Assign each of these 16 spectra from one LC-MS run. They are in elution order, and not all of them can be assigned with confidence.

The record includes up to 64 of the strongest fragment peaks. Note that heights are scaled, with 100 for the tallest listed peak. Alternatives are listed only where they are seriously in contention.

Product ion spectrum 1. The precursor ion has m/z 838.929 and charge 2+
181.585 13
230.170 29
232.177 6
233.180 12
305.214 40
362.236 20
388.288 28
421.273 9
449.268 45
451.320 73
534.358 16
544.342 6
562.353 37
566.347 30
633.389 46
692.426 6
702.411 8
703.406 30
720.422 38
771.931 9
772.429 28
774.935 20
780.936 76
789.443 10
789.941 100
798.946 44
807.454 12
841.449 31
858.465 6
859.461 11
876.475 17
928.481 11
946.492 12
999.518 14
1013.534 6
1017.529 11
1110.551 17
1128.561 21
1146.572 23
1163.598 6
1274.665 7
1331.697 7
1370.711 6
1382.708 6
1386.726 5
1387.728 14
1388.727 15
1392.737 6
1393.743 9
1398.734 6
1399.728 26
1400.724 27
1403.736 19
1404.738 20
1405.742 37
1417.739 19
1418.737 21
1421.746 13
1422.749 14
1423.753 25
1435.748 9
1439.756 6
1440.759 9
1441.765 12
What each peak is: 305.214 whole tag, 362.236 b1, 421.273 a2, 449.268 b2, 451.320 y1, 534.358 a3, 544.342 b3-18, 562.353 b3, 566.347 y2, 633.389 b4, 692.426 a5, 702.411 b5-18, 703.406 y3, 720.422 b5, 772.429 y4-98, 789.443 b6-18, 789.941 parent-98^2, 807.454 b6, 859.461 y5-98, 876.475 b7-98, 946.492 y6-98, 1013.534 b8-98, 1017.529 y7-98, 1128.561 b9-98
What it could be:
* [TMTpro]-GSIASSS[Phospho]HDK[TMTpro]	near certain
Mods: a TMTpro tag on the N-terminus, phosphorylation on S7 and a TMTpro tag on K10 | Elemental formula: C55[13C]14H116N15[15N]4O26P | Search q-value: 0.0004

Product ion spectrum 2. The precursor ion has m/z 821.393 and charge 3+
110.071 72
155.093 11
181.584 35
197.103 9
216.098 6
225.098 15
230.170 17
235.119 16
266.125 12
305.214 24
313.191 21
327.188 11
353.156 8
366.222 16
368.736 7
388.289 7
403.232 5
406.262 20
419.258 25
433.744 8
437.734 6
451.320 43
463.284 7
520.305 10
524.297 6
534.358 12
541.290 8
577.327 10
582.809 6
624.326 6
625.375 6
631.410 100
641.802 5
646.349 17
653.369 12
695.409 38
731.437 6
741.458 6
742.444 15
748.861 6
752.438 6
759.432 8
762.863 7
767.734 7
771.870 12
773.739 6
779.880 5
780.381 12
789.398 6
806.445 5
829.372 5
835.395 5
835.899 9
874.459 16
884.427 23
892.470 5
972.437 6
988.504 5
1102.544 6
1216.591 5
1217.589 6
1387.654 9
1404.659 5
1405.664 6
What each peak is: 110.071 imm(H), 305.214 whole tag, 353.156 SHQ internal, 406.262 b1, 451.320 y1, 463.284 b2, 520.305 b3, 534.358 y2-64, 577.327 b4, 631.410 y3-64, 646.349 b5-98, 695.409 y3, 759.432 b6-98, 806.445 y4-17, 835.395 b14-98^2, 835.899 b14-98^2+i, 874.459 b7-98, 972.437 b7, 988.504 b8-98, 1102.544 b9-98, 1216.591 b10-98, 1217.589 b10-98+i, 1404.659 b12-98, 1405.664 b12-98+i
What it could be:
* [TMTpro]-TGGGS[Phospho]LDNNNTSHQPM[Oxidation]K[TMTpro]	near certain
Mods: a TMTpro tag on the N-terminus, phosphorylation on S5, oxidation on M16 and a TMTpro tag on K17 | Elemental formula: C85[13C]14H163N26[15N]4O38PS

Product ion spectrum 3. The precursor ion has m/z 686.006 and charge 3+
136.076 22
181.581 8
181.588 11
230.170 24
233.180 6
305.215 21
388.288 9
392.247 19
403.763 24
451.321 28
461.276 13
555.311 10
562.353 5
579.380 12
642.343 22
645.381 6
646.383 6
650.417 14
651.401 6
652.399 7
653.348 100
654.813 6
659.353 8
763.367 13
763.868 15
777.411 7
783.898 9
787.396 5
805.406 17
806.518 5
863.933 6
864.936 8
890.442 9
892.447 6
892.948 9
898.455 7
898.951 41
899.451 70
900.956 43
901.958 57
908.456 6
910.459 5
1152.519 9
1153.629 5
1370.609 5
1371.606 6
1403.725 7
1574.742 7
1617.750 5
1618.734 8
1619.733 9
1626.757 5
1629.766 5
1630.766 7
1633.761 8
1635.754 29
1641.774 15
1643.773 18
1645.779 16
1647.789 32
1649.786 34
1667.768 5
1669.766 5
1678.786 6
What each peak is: 136.076 imm(Y), 305.215 whole tag, 392.247 b1, 403.763 y4^2, 451.321 y1, 461.276 y5^2, 555.311 b2, 562.353 y2-17, 579.380 y2, 642.343 b3, 650.417 y3, 653.348 parent-98^3, 654.813 b8-98^2, 777.411 a4, 783.898 y10-98^2, 787.396 b4-18, 805.406 b4, 806.518 y4, 1152.519 b7-98, 1153.629 y7-98, 1403.725 y9-98
What it could be:
* [TMTpro]-SYSYYS[Phospho]DRAQK[TMTpro]	near certain
Mods: a TMTpro tag on the N-terminus, phosphorylation on S6 and a TMTpro tag on K11 | Elemental formula: C76[13C]14H137N18[15N]4O30P | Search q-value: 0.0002

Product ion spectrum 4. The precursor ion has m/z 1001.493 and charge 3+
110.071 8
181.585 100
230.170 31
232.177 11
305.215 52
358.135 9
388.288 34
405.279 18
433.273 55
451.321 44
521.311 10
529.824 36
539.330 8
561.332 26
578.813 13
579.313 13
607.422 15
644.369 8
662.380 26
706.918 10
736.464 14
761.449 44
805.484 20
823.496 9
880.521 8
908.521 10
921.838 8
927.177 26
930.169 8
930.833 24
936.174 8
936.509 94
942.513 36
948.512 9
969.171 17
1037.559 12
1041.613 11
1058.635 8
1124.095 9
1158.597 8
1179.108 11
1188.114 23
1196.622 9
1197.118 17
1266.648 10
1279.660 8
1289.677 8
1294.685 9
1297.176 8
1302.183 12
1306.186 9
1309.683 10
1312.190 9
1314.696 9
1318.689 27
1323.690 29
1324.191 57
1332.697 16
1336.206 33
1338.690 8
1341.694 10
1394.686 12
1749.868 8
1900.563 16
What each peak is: 305.215 whole tag, 358.135 ENN internal, 405.279 a1, 433.273 b1, 451.321 y1, 529.824 y6-98^2, 561.332 b2, 578.813 y6^2, 579.313 y6^2+i, 607.422 y2, 644.369 b3-18, 662.380 b3, 736.464 y3, 761.449 b4, 805.484 y4-98, 880.521 a5, 908.521 b5, 1037.559 b6, 1058.635 y6-98, 1394.686 b9
What it could be:
* [TMTpro]-QQTVFENNEISAT[Phospho]PRS[Phospho]ERK[TMTpro]	very likely
* [TMTpro]-QQTVFENNEIS[Phospho]ATPRS[Phospho]ERK[TMTpro]	long shot
Mods: a TMTpro tag on the N-terminus, phosphorylation on T13, phosphorylation on S16 and a TMTpro tag on K19 | Elemental formula: C109[13C]14H204N32[15N]4O46P2

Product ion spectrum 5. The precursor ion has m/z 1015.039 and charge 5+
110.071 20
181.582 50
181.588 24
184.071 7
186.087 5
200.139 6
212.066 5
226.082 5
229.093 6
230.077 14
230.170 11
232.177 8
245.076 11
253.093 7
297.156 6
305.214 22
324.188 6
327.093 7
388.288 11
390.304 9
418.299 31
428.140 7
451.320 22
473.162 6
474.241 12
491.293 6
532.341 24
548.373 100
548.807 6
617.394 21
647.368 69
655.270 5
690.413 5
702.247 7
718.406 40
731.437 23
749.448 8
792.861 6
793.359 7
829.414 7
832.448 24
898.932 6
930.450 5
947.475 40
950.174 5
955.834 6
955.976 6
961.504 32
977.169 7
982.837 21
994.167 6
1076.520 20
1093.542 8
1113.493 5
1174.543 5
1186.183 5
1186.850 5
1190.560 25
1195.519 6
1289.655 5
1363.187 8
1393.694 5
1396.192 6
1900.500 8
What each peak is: 110.071 imm(H), 186.087 AN internal, 229.093 NN internal, 230.077 ND internal, 245.076 DE internal, 253.093 DH internal, 305.214 whole tag, 390.304 a1, 418.299 b1, 451.320 y1, 473.162 NDEN internal, 491.293 y6-98^2, 532.341 b2, 548.373 y2, 548.807 y7-98^2, 617.394 y3-98, 647.368 b3, 690.413 a4, 718.406 b4, 731.437 y4-98, 829.414 y4, 832.448 b5, 898.932 y13-98^2, 930.450 b6-17, 947.475 b6, 1076.520 b7, 1190.560 b8
What it could be:
* [TMTpro]-LNDANDENIS[Phospho]NDENNANDENNVNHINHGYNDDHLNS[Phospho]PK[TMTpro]	likely
* [TMTpro]-LNDANDENISNDENNANDENNVNHINHGY[Phospho]NDDHLNS[Phospho]PK[TMTpro]	long shot

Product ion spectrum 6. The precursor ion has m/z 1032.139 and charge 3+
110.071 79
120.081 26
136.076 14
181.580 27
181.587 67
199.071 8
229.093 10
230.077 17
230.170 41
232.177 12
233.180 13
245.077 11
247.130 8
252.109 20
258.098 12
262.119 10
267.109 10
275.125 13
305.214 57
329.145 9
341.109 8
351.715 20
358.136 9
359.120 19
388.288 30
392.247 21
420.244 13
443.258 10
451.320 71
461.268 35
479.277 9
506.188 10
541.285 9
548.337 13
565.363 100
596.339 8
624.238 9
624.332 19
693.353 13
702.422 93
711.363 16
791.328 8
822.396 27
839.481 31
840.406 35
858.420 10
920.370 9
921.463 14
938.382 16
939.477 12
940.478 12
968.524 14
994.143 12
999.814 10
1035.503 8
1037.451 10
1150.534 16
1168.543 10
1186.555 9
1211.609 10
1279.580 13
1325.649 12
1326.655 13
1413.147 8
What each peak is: 110.071 imm(H), 120.081 imm(F), 136.076 imm(Y), 229.093 NN internal, 230.077 ND internal, 245.077 DE internal, 247.130 HH-28 internal, 252.109 HN internal, 262.119 FN internal, 267.109 EH internal, 275.125 HH internal, 305.214 whole tag, 329.145 VND internal, 341.109 NDE-18 internal, 351.715 y3^2, 358.136 NNE internal, 359.120 NDE internal, 392.247 b1, 420.244 y4^2, 451.320 y1, 461.268 b2-98, 506.188 NDEF internal, 548.337 y2-17, 565.363 y2, 624.332 b3-98, 702.422 y3, 711.363 b4-98, 791.328 b4-18, 839.481 y4, 840.406 b5-98, 920.370 b5-18, 938.382 b5, 939.477 b6-98, 940.478 b6-98+i, 968.524 y5, 1037.451 b6, 1168.543 b8-98, 1211.609 y7, 1325.649 y8, 1326.655 y8+i
What it could be:
* [TMTpro]-SS[Phospho]YSEVNDEFNINNEEHHNK[TMTpro]	very likely
* [TMTpro]-SSYS[Phospho]EVNDEFNINNEEHHNK[TMTpro]	long shot
Mods: a TMTpro tag on the N-terminus, phosphorylation on S2 and a TMTpro tag on K20 | Elemental formula: C116[13C]14H195N32[15N]4O49P

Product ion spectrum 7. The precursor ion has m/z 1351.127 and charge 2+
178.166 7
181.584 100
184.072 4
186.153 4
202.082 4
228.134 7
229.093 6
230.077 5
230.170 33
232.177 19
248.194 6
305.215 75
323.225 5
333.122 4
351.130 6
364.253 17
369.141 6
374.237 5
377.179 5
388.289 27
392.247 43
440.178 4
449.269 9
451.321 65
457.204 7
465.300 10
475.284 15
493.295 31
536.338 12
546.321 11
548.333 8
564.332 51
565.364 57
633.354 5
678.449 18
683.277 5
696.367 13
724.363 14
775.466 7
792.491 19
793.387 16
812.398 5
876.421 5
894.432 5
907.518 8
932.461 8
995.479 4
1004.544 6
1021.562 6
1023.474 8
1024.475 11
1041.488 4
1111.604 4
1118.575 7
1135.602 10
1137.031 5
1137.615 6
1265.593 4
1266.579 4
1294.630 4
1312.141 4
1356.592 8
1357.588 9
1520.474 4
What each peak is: 202.082 ND-28 internal, 228.134 NI internal, 229.093 NN internal, 230.077 ND internal, 305.215 whole tag, 333.122 TAC[Carbamidomethyl] internal, 364.253 a1, 392.247 b1, 451.321 y1, 457.204 INND internal, 465.300 a2, 475.284 b2-18, 493.295 b2, 536.338 a3, 546.321 b3-18, 548.333 y2-17, 564.332 b3, 565.364 y2, 678.449 y3, 696.367 a4, 724.363 b4, 775.466 y4-17, 792.491 y4, 793.387 b5-18, 894.432 b6-18, 907.518 y5, 1004.544 y6-17, 1021.562 y6, 1023.474 b7-18, 1041.488 b7, 1118.575 y7-17, 1135.602 y7
What it could be:
* [TMTpro]-STAC[Carbamidomethyl]STEMS[Phospho]NINNDNINK[TMTpro]	likely
* [TMTpro]-STAC[Carbamidomethyl]S[Phospho]TEMSNINNDNINK[TMTpro]	long shot
* [TMTpro]-STAC[Carbamidomethyl]ST[Phospho]EMSNINNDNINK[TMTpro]	long shot

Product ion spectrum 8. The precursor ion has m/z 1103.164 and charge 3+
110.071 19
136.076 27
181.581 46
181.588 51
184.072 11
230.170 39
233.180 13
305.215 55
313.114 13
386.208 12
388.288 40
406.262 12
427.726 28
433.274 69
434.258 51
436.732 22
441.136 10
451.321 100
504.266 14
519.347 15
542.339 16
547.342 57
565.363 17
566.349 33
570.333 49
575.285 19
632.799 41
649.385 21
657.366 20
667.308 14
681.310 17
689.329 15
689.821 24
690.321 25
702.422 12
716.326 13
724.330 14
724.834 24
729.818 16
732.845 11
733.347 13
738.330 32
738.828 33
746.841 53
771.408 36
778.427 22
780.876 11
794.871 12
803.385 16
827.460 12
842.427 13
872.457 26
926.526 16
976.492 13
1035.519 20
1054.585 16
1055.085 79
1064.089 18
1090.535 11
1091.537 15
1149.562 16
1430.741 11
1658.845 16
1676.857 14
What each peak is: 110.071 imm(H), 136.076 imm(Y), 305.215 whole tag, 386.208 b4^2, 427.726 b5-18^2, 433.274 b1, 436.732 b5^2, 451.321 y1, 542.339 a2, 566.349 y2, 570.333 b2, 575.285 b7^2, 632.799 b8^2, 649.385 y3-64, 657.366 b3, 681.310 b9-17^2, 689.821 b9^2, 690.321 b9^2+i, 738.330 b10-17^2, 738.828 b10-17^2+i, 746.841 b10^2, 771.408 b4, 778.427 y4-64, 794.871 b11-17^2, 803.385 b11^2, 842.427 y4, 872.457 b5, 1035.519 b6, 1149.562 b7
What it could be:
* [TMTpro]-QHSNTYNDNNIYSSLNS[Phospho]EEM[Oxidation]DK[TMTpro]	toss-up
* [TMTpro]-QHSNTYNDNNIYS[Phospho]SLNSEEM[Oxidation]DK[TMTpro]	long shot
* [TMTpro]-QHSNTYNDNNIYSS[Phospho]LNSEEM[Oxidation]DK[TMTpro]	long shot
* [TMTpro]-QHSNTYNDNNIY[Phospho]SSLNSEEM[Oxidation]DK[TMTpro]	long shot

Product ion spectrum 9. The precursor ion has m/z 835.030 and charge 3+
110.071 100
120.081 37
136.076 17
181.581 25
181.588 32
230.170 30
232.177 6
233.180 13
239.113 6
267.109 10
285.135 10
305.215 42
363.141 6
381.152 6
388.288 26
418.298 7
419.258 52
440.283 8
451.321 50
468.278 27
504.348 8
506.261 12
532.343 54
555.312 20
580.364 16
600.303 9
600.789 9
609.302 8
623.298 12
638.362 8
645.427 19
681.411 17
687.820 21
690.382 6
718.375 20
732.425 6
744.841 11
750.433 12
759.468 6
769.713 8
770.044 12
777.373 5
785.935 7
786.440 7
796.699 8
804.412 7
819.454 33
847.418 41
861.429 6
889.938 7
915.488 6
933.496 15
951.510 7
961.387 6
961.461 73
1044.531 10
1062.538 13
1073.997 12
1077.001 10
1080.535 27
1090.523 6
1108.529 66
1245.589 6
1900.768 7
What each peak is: 110.071 imm(H), 120.081 imm(F), 136.076 imm(Y), 239.113 HE-28 internal, 267.109 HE internal, 285.135 FH internal, 305.215 whole tag, 363.141 HEN-18 internal, 381.152 HEN internal, 440.283 a1, 451.321 y1, 468.278 b1, 555.312 b2, 580.364 y2, 623.298 b7^2, 681.411 y3, 687.820 b8^2, 690.382 a3, 718.375 b3, 744.841 b9^2, 750.433 y4-98, 847.418 b4, 961.461 b5, 1080.535 a6, 1090.523 b6-18, 1108.529 b6, 1245.589 b7
What it could be:
* [TMTpro]-YSYENFHENS[Phospho]S[Phospho]TEK[TMTpro]	near certain
Mods: a TMTpro tag on the N-terminus, phosphorylation on S10, phosphorylation on S11 and a TMTpro tag on K14 | Elemental formula: C91[13C]14H155N21[15N]4O41P2 | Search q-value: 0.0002

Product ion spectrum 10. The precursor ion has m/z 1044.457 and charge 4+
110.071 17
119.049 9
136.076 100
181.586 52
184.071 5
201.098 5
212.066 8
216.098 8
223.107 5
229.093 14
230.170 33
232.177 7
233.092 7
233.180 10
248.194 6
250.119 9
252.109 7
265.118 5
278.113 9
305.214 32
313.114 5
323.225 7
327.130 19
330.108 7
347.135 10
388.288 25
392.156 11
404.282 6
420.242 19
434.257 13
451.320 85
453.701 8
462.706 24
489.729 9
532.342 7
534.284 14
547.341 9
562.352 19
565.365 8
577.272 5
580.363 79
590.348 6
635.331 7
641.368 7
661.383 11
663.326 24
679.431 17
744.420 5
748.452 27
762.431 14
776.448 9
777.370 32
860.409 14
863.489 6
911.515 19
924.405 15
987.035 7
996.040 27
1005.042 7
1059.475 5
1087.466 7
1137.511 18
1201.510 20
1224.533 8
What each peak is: 110.071 imm(H), 136.076 imm(Y), 201.098 NN-28 internal, 216.098 TN internal, 229.093 NN internal, 250.119 YN-28 internal, 252.109 HN internal, 265.118 YT internal, 278.113 YN internal, 305.214 whole tag, 327.130 PND internal, 392.156 NNY internal, 420.242 b1, 451.320 y1, 534.284 b2, 562.352 y2-18, 577.272 PNDIH internal, 580.363 y2, 635.331 a3, 663.326 b3, 679.431 y3, 748.452 y4-98, 777.370 b4, 860.409 b5-64, 911.515 y5-98, 924.405 b5, 1059.475 a6, 1087.466 b6, 1137.511 b7-64, 1201.510 b7
What it could be:
* [TMTpro]-DNENM[Oxidation]YNPNDIHNNNYNNYYTNNYS[Phospho]VEK[TMTpro]	very likely
Mods: a TMTpro tag on the N-terminus, oxidation on M5, phosphorylation on S25 and a TMTpro tag on K28 | Elemental formula: C163[13C]14H255N44[15N]4O65PS | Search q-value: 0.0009

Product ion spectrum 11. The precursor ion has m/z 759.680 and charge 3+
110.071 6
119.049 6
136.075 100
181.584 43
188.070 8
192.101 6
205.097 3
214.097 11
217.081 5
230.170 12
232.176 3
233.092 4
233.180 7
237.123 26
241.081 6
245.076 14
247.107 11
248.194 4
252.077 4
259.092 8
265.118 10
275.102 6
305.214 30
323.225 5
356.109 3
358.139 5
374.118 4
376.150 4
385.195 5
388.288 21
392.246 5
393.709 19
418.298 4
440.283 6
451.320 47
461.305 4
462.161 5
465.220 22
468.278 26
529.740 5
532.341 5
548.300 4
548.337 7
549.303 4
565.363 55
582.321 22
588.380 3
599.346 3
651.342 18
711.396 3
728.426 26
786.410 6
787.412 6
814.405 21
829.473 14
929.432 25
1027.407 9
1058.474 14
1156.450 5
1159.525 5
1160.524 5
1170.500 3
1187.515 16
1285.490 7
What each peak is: 136.075 imm(Y), 217.081 DE-28 internal, 237.123 YT-28 internal, 241.081 EE-18 internal, 245.076 DE internal, 247.107 YT-18 internal, 259.092 EE internal, 265.118 YT internal, 305.214 whole tag, 356.109 DEE-18 internal, 374.118 DEE internal, 440.283 a1, 451.320 y1, 468.278 b1, 548.337 y2-17, 565.363 y2, 582.321 b2, 651.342 b3-98, 711.396 y3-17, 728.426 y3, 814.405 b4-98, 829.473 y4, 929.432 b5-98, 1027.407 b5, 1058.474 b6-98, 1156.450 b6, 1187.515 b7-98, 1285.490 b7
What it could be:
* [TMTpro]-YNS[Phospho]YDEEYTYNK[TMTpro]	near certain
Mods: a TMTpro tag on the N-terminus, phosphorylation on S3 and a TMTpro tag on K12 | Elemental formula: C87[13C]14H144N17[15N]4O36P | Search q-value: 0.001

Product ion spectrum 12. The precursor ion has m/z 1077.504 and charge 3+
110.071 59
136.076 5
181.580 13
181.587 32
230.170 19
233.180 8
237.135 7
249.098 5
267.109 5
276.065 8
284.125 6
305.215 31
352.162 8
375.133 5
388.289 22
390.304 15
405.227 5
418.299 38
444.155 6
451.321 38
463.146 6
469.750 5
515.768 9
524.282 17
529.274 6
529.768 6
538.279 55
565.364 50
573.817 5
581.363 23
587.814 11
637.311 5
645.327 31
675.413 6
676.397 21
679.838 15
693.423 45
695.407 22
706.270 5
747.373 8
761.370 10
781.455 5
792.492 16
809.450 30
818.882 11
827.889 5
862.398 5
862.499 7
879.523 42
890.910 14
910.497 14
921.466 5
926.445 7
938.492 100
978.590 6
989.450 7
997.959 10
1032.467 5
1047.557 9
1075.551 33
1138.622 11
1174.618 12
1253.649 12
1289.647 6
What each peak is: 110.071 imm(H), 136.076 imm(Y), 237.135 HV internal, 249.098 EH-18 internal, 267.109 EH internal, 276.065 DC[Carbamidomethyl] internal, 305.215 whole tag, 352.162 HVD internal, 375.133 VDC[Carbamidomethyl] internal, 390.304 a1, 418.299 b1, 451.321 y1, 529.274 b6-18^2, 529.768 b6-17^2, 538.279 b6^2, 565.364 y2, 581.363 b2, 587.814 b7^2, 645.327 b8^2, 675.413 y3-18, 676.397 y3-17, 679.838 b9-98^2, 693.423 y3, 695.407 b3, 761.370 b10-98^2, 781.455 a4, 792.492 y4, 809.450 b4, 818.882 b11-98^2, 862.398 b12-98^2, 862.499 y5-17, 879.523 y5, 890.910 b13-98^2, 910.497 a5, 921.466 b5-17, 938.492 b5, 978.590 y6, 997.959 b15-98^2, 1047.557 a6, 1075.551 b6, 1138.622 y7, 1174.618 b7, 1253.649 y8, 1289.647 b8
What it could be:
* [TMTpro]-LYNNEHVDS[Phospho]YDSGVDC[Carbamidomethyl]VSVQNK[TMTpro]	near certain
Mods: a TMTpro tag on the N-terminus, phosphorylation on S9, carbamidomethylation on C16 and a TMTpro tag on K22 | Elemental formula: C122[13C]14H211N32[15N]4O50PS

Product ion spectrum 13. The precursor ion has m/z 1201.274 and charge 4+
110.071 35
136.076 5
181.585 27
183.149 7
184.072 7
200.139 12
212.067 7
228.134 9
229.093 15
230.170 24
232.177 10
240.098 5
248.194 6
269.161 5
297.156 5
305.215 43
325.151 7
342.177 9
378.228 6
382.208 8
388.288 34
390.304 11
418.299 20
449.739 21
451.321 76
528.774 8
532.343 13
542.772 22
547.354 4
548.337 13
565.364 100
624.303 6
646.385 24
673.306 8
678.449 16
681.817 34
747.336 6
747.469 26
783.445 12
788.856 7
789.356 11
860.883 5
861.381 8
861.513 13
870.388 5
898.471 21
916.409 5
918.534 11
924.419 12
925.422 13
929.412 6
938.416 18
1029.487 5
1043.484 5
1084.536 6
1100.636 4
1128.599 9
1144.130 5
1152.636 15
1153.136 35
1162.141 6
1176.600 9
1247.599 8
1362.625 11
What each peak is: 110.071 imm(H), 136.076 imm(Y), 200.139 NI-28 internal, 228.134 NI internal, 229.093 NN internal, 305.215 whole tag, 342.177 NIN internal, 382.208 PIGN internal, 390.304 a1, 418.299 b1, 449.739 b5^2, 451.321 y1, 532.343 b2, 542.772 b7^2, 547.354 y2-18, 548.337 y2-17, 565.364 y2, 624.303 b8^2, 646.385 b3, 673.306 b9-17^2, 678.449 y3, 681.817 b9^2, 747.336 b10^2, 747.469 y4-98, 783.445 b4, 788.856 b11-98^2, 789.356 b11-98^2+i, 860.883 b13-98^2, 861.381 b13-98^2+i, 861.513 y5-98, 898.471 b5, 929.412 b14-98^2, 1043.484 y25^3, 1084.536 b7, 1247.599 b8, 1362.625 b9
What it could be:
* [TMTpro]-INNHDGEYDMT[Phospho]SGHPIGNMNNTENINNIDSM[Oxidation]NS[Phospho]INK[TMTpro]	toss-up
* [TMTpro]-INNHDGEYDMTSGHPIGNMNNTENINNIDS[Phospho]M[Oxidation]NS[Phospho]INK[TMTpro]	long shot
* [TMTpro]-INNHDGEYDMTS[Phospho]GHPIGNMNNTENINNIDSM[Oxidation]NS[Phospho]INK[TMTpro]	long shot
* [TMTpro]-INNHDGEYDMTSGHPIGNMNNT[Phospho]ENINNIDSM[Oxidation]NS[Phospho]INK[TMTpro]	long shot

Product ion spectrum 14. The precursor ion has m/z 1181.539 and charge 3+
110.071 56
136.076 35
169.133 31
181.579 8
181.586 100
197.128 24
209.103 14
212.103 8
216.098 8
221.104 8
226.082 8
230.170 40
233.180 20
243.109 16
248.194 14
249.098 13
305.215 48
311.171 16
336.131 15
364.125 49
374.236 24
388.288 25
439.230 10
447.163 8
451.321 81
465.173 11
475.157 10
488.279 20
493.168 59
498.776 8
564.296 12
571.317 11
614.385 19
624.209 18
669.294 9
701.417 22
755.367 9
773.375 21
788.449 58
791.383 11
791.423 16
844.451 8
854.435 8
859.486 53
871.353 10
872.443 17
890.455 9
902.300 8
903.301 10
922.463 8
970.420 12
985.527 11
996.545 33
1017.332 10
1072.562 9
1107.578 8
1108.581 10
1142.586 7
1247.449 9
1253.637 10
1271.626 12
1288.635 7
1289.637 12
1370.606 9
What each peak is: 110.071 imm(H), 136.076 imm(Y), 305.215 whole tag, 311.171 PVN internal, 439.230 PVNQ internal, 451.321 y1, 488.279 b2-98, 498.776 y6^2, 614.385 y2, 669.294 b3-18, 701.417 y3, 788.449 y4, 791.383 b5-98, 859.486 y5, 871.353 b5-18, 890.455 b6-98, 970.420 b6-18, 996.545 y6, 1107.578 y7-17, 1108.581 y7-17+i, 1253.637 y8
What it could be:
* [TMTpro]-S[Phospho]NTSDVLS[Phospho]SEPVNQGFYEQHASSYK[TMTpro]	long shot
* [TMTpro]-S[Phospho]NTS[Phospho]DVLSSEPVNQGFYEQHASSYK[TMTpro]	long shot
* [TMTpro]-S[Phospho]NT[Phospho]SDVLSSEPVNQGFYEQHASSYK[TMTpro]	long shot
* [TMTpro]-S[Phospho]NTSDVLSSEPVNQGFY[Phospho]EQHASSYK[TMTpro]	long shot

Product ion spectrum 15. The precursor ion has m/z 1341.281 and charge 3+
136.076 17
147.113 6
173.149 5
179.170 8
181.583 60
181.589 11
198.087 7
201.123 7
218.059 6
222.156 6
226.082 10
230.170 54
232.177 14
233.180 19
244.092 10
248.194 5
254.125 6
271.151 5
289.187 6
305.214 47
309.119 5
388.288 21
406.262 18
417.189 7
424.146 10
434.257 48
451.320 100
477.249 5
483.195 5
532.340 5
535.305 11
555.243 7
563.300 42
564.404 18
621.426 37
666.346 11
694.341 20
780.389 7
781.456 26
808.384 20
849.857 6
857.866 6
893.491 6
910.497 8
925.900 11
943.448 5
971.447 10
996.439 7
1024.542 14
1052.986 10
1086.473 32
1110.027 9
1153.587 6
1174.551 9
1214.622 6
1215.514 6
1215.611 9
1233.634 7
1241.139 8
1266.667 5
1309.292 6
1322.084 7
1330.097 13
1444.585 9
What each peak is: 136.076 imm(Y), 218.059 C[Carbamidomethyl]G internal, 226.082 EN-18 internal, 244.092 EN internal, 271.151 NR internal, 305.214 whole tag, 406.262 a1, 434.257 b1, 451.320 y1, 535.305 a2, 563.300 b2, 564.404 y2, 621.426 y3, 666.346 a3, 694.341 b3, 780.389 a4, 781.456 y4, 808.384 b4, 857.866 b11^2, 910.497 y5, 943.448 a5, 971.447 b5, 1024.542 y6, 1086.473 b6, 1153.587 y7, 1215.514 b7, 1266.667 y8, 1444.585 b9
What it could be:
* [TMTpro]-EEMNYDENDNRYILLES[Phospho]QDIENEC[Carbamidomethyl]GLK[TMTpro]	toss-up
* [TMTpro]-EEMNYDENDNRY[Phospho]ILLESQDIENEC[Carbamidomethyl]GLK[TMTpro]	long shot

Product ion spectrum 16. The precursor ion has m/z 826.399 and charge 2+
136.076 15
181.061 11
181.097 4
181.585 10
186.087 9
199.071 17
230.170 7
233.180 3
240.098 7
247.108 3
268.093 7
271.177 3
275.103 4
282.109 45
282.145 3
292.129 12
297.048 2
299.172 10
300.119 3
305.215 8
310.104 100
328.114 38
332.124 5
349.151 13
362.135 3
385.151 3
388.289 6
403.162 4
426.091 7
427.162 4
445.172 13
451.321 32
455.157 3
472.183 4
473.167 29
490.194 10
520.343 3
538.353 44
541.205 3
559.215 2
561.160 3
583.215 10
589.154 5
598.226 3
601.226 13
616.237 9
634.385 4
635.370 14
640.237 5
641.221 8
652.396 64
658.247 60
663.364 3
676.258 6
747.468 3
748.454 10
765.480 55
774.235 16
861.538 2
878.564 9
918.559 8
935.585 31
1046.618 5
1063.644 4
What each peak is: 136.076 imm(Y), 186.087 QG internal, 199.071 b2-98, 292.129 YQ internal, 297.048 b2, 299.172 QGL internal, 305.215 whole tag, 328.114 b3-98, 349.151 YQG internal, 426.091 b3, 451.321 y1, 520.343 y2-18, 538.353 y2, 561.160 a4, 589.154 b4, 634.385 y3-18, 635.370 y3-17, 652.396 y3, 676.258 b6-98, 747.468 y4-18, 748.454 y4-17, 765.480 y4, 774.235 b6, 861.538 y5-17, 878.564 y5, 918.559 y6-17, 935.585 y6, 1046.618 y7-17, 1063.644 y7
What it could be:
* [Acetyl]-SS[Phospho]EYQGLLNSK[TMTpro]	likely
* [Acetyl]-S[Phospho]SEYQGLLNSK[TMTpro]	long shot

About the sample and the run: Species sampled: Plasmodium falciparum 3D7. The study examines how stimulation loop phosphorylation (T695) and cGMP binding regulate the Plasmodium falciparum cGMP-dependent protein kinase PKG during egress. Schizonts from a PKG-GFP control line and rapamycin-treated T695A and T695E mutant lines were synchronised with compound 2, released for 15 minutes, and profiled by TMTpro 18-plex phosphoproteomics. All conditions are mixed in each run. Saponin-lysed schizonts, urea extraction, LysC/trypsin digestion, TMTpro 18-plex labelling, SMOAC (TiO2 and Fe-NTA) phosphopeptide enrichment, high-pH reversed-phase fractionation; nanoLC on 50 cm EASY-Spray column, Orbitrap DDA with HCD MS2 and SPS MS3. Sample conditions: strain: 3D7; material: schizonts; treatment: compound 2 for 2 h then washout for 15 min; extract: phosphopeptides (SMOAC TiO2 and Fe-NTA), high pH reversed-phase fraction; tmt mix: PKG-GFP control, pkg T695A and pkg T695E lines (rapamycin treated), 3 biological x 2 technical replicates; fraction: 4. Digestion of the proteins employed trypsin. Run on Orbitrap Eclipse, fragmented with HCD.